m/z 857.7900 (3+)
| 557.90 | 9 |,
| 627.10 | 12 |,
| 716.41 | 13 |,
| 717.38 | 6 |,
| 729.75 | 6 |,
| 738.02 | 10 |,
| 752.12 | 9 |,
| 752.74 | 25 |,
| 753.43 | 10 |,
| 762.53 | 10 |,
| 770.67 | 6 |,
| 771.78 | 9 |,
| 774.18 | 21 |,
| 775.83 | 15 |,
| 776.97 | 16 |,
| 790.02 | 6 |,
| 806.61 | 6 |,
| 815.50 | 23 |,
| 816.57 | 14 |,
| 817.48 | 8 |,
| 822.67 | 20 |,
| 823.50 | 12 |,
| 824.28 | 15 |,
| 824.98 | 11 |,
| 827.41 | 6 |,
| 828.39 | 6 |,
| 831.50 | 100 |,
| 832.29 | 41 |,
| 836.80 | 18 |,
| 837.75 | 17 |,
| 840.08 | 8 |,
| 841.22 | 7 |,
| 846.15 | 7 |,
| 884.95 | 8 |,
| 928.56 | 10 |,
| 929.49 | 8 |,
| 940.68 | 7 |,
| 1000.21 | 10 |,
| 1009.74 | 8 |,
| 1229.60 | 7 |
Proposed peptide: [Carbamidomethyl]-VFNHC[Carbamidomethyl]LTGSGVIDWLVSNKLVR
Match confidence: very low, 25%
Could also be: VFNH[Carbamidomethyl]C[Carbamidomethyl]LTGSGVIDWLVSNKLVR (very low, 10%); other (moderate, 65%)
Observed mass: 2570.348 Da
Fragment annotation, taking the likeliest candidate:
557.90: y9++
716.41: y6
717.38: y6 M+1
815.50: y7
816.57: y7 M+1
928.56: y8 or b16++
1000.21: y18-H2O++

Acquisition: For digestion, trypsin was used. Fragmented using CID. Fragment tolerance: 0.5 m/z.